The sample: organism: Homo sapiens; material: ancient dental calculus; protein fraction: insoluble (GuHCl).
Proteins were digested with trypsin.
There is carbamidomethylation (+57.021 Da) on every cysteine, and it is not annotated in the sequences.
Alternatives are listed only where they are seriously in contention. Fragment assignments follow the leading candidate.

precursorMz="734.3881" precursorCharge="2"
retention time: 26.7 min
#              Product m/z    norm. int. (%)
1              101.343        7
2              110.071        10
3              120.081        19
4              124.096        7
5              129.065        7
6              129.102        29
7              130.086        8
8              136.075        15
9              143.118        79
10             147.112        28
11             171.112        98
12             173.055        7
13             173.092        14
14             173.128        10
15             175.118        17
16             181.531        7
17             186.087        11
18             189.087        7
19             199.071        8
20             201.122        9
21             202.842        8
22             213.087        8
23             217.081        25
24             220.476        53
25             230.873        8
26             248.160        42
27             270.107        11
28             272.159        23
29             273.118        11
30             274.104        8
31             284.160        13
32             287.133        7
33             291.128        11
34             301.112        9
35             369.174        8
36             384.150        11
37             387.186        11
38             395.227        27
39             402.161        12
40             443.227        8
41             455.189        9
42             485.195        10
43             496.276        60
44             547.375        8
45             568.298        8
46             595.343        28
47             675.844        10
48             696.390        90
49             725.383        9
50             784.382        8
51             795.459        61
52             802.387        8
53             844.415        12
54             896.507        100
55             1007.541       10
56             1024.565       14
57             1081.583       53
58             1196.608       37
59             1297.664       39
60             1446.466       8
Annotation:
y1 147.112
y2 248.160
y3 395.227
y4 496.276
y5 595.343
y6 696.390
y7 795.459
y8 896.507
y9 1024.565
y10 1081.583
y11 1196.608
y12 1297.664
b2 171.112
b3 272.159
b4 387.186
y1-18 129.102
y1-17 130.086
y9-17 1007.541
y13-18^2+ 675.844
b4-18 369.174
a2 143.118
parent-18^2+ 725.383
int DG 173.055
int AT 173.092
int TV-28 173.128
int GQ 186.087
int TD-28 189.087
int TD-18 199.071
int TV 201.122
int TD 217.081
int TDG 274.104
int GQT 287.133
int DGQ 301.112
int TDGQ 402.161
immonium F 120.081
Candidate sequences: {"VATDGQTVTVTFTK": 0.99}
Molecular formula: C64H106N16O23 | Calculated monoisotopic mass: 1466.7617 Da | Share of listed intensity explained: 78%